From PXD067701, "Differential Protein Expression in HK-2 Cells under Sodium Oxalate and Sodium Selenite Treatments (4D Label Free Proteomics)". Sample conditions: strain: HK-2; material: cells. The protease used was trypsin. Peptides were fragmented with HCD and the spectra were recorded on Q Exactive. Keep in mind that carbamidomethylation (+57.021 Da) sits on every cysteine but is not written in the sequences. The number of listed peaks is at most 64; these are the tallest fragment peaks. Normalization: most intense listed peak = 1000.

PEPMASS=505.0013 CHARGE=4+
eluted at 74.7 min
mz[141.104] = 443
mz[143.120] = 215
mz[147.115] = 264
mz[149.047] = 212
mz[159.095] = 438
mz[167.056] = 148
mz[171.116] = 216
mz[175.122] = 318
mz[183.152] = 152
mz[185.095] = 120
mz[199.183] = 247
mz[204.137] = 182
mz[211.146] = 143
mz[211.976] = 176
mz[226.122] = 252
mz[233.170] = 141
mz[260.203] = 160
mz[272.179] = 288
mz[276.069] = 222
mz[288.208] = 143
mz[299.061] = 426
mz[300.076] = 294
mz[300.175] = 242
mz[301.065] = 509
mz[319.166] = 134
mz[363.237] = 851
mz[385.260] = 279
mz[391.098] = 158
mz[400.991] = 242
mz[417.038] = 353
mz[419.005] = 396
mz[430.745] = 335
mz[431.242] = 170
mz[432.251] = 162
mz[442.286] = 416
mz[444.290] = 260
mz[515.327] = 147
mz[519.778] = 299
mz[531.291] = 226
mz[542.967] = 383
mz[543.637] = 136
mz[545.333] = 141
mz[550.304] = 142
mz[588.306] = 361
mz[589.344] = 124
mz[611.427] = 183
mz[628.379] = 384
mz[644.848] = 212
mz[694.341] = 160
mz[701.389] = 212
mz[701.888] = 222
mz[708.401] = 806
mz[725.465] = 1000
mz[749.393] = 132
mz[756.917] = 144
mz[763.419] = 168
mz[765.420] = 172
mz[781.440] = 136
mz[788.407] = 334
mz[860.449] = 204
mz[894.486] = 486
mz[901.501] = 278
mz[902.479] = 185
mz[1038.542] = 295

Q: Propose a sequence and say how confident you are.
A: DCDPQLLHHLCWGPLR (almost certain)

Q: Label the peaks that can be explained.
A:
159.095  immonium W
442.286  y4
542.967  y13³⁺
588.306  y9²⁺
788.407  y6
175.122  y1
519.778  y8²⁺
1038.542  y8
385.260  y3
276.069  b2
701.888  y11²⁺ isotope
701.389  y11²⁺
644.848  y10²⁺
765.420  y12²⁺
391.098  b3
756.917  y12-NH3²⁺
288.208  y2